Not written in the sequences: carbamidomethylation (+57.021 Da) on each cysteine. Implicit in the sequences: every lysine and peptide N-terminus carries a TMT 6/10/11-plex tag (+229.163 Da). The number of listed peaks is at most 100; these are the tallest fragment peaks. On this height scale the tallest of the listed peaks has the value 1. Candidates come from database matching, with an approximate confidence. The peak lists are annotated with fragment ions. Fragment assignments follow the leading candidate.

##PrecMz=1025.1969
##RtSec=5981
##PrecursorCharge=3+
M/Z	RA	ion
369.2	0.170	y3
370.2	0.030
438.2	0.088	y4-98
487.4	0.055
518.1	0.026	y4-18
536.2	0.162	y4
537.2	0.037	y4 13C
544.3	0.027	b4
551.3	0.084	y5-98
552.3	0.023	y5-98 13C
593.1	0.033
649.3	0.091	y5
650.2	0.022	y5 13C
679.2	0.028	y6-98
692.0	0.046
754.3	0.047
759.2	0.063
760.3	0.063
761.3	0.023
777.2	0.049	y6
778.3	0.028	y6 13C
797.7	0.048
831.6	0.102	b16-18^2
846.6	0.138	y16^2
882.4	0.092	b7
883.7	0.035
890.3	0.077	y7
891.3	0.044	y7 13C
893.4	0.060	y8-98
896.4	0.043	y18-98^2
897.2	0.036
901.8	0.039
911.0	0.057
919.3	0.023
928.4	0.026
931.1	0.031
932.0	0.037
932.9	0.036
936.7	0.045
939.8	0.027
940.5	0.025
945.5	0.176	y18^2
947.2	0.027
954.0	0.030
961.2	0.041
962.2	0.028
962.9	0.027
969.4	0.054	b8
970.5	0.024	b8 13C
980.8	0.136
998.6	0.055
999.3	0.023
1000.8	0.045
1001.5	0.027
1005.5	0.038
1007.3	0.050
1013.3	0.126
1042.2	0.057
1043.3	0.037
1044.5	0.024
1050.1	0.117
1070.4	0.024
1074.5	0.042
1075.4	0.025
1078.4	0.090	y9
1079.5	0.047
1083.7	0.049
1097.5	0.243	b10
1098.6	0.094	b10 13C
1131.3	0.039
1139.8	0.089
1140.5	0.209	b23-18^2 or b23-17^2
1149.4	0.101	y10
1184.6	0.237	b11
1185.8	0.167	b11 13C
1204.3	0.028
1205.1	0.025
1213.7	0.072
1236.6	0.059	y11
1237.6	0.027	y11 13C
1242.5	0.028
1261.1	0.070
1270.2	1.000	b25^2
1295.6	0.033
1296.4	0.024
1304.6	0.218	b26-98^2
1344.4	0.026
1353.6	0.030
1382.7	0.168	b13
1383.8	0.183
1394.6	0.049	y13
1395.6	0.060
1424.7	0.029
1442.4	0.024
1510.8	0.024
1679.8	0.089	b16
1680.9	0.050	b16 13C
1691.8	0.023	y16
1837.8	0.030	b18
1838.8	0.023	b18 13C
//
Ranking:
1) ASVGPLQSGASPTPSISASASTLQLS(+79.97)PPR | confident
Modified residues: phosphorylation on S26 | Calculated monoisotopic mass: 3072.5695 Da | Precursor mass error: -0.2 ppm | Intensity explained: 63% | Cleavages seen: 15 of 28 | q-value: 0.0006 | Protein's organism: Homo sapiens | Measured neutral mass: 3072.569 Da | Order taken from the database: A1-G4, P5-Q7, G9-A10, P12-T13, P14-I16, S17-A18, S21-T22, P27-R29

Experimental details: Origin (species): Homo sapiens. Sample details: strain: HEK293T; material: cells; extract: phosphopeptide enrichment (Fe-NTA); fraction: 1. Digestion enzyme: trypsin. Peptides were fragmented with CID and the spectra were recorded on Orbitrap Fusion Lumos. Fragment tolerance: 0.5 m/z.